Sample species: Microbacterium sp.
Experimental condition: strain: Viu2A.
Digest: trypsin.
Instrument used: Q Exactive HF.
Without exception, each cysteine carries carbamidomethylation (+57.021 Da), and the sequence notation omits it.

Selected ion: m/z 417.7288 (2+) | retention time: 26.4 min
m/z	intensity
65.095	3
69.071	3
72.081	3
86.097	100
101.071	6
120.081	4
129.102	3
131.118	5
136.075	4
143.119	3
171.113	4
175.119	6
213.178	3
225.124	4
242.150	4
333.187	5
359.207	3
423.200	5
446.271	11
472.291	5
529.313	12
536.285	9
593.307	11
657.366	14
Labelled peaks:
175.119  y1 +R
333.187  y3 +AS
446.271  y4 +L
593.307  y5 +M(ox)
242.150  b2 +IQ
657.366  y6-CH4SO
225.124  b2-NH3
86.097  immonium L/I
101.071  immonium Q
Interpretation: IQM(ox)LASR
Reliability: likely
Observed mass: 833.443 Da